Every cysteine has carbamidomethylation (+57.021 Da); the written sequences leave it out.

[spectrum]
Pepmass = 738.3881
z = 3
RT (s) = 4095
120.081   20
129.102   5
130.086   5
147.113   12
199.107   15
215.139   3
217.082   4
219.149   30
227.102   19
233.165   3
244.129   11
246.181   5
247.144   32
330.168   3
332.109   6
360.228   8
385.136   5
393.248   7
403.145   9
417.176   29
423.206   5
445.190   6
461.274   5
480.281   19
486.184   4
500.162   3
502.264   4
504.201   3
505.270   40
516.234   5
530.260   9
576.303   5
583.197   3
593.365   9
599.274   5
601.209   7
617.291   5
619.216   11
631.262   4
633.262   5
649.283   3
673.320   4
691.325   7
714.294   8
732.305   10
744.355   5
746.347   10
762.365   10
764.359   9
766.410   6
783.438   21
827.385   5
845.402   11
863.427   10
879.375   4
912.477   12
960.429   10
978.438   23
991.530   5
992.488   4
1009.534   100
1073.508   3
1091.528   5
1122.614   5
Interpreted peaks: 147.113 -> y1, 246.181 -> y2, 393.248 -> y3, 480.281 -> y4, 593.365 -> y5, 783.438 -> y6, 912.477 -> y7, 1009.534 -> y8, 505.270 -> y8^2+, 1122.614 -> y9, 247.144 -> b2, 360.228 -> b3, 461.274 -> b4, 576.303 -> b5, 691.325 -> b6, 762.365 -> b7, 978.438 -> b9, 1091.528 -> b10, 129.102 -> y1-18, 130.086 -> y1-17, 766.410 -> y6-17, 991.530 -> y8-18, 673.320 -> b6-18, 744.355 -> b7-18, 845.402 -> b8-18, 960.429 -> b9-18, 1073.508 -> b10-18, 219.149 -> a2, 199.107 -> internal-PE-28, 215.139 -> internal-IT, 217.082 -> internal-TD, 227.102 -> internal-PE, 332.109 -> internal-TDD, 403.145 -> internal-TDDA, 417.176 -> internal-PEW(+3.99), 445.190 -> internal-ITDD, 530.260 -> internal-IPEW(+3.99), 617.291 -> internal-PEW(+3.99)LS, 764.359 -> internal-PEW(+3.99)LSF, 120.081 -> imm. F
ID: VFITDDATDLIPEW(+3.99)LSFVK [90%]
Calculated mass: 2212.1304 Da; Precursor mass error: +5.5 ppm; Share of listed intensity explained: 80%; Neutral mass: 2212.142 Da; Stretches of unproven order: V1-F2, T8-D9

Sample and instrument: Enzymatic digestion was performed using trypsin. The instrument was Q Exactive, and the fragmentation method was HCD.